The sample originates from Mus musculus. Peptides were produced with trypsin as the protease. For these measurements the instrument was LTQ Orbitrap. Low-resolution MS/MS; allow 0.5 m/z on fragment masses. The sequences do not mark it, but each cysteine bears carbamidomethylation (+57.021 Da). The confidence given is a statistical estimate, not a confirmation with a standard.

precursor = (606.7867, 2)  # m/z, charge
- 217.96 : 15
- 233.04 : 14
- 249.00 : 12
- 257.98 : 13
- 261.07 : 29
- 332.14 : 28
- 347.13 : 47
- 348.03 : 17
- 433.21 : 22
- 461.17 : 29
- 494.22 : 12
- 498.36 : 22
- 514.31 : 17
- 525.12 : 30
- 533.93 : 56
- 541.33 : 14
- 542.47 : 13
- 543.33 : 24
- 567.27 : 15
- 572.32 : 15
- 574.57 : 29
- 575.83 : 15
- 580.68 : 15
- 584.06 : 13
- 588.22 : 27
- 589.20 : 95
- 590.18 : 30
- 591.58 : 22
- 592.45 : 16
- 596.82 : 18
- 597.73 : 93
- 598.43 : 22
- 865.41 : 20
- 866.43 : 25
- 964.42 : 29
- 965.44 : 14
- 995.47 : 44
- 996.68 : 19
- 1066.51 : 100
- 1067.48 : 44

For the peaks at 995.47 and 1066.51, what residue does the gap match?
The observed gap, 71.04, agrees with the residue mass of alanine (A), 71.04.

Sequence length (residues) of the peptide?
10 amino acid residues.

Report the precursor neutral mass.
The expression (m/z − 1.00728) × 2 evaluates to 1211.559 Da.

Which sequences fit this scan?
TM[+15.9949]VTRFNEAQ
Confidence: firm

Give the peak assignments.
347.13 y3, 461.17 y4, 865.41 y7, 433.21 y7^2+, 964.42 y8, 249.00 b2, 866.43 b7, 995.47 b8, 498.36 b8^2+, 1066.51 b9, 533.93 b9^2+, 588.22 b5-17, 597.73 p-18^2+, 965.44 y8 iso1, 1067.48 b9 iso1